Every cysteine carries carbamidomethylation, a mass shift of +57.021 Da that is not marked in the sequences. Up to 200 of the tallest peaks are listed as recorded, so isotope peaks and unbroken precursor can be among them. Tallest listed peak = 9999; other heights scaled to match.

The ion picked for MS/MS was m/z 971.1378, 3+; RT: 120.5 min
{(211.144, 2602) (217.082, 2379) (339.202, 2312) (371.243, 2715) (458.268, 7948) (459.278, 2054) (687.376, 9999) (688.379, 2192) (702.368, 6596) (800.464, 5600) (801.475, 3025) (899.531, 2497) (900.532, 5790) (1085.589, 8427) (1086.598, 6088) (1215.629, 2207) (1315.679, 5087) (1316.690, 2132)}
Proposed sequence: MSYDDIDFSPIQALTEGEVITQSPVR
How sure: good
Mods: none
Calculated mass: 2910.3957 Da
Error: -1.4 ppm
Share of listed intensity explained: 72%
Bonds covered: 7 of 25
Measured neutral mass: 2910.392 Da
Order taken from the database: M1-L14, T15-E16, G17-E18, T21-Q22, P24-R26
Explained peaks:
211.144	internal-PI
339.202	internal-PIQ
371.243	y3
458.268	y4
687.376	y6
688.379	y6 13C
800.464	y7
899.531	y8
1085.589	y10
1086.598	y10 13C
1315.679	y12
1316.690	y12 13C

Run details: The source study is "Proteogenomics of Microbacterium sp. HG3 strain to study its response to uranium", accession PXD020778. The biological source of the sample is Microbacterium sp. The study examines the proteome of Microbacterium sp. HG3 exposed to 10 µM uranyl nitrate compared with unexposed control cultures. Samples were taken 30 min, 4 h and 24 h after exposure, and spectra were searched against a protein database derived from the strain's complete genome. The sample: strain: HG3. The proteins had been digested by trypsin. Recorded on Q Exactive HF.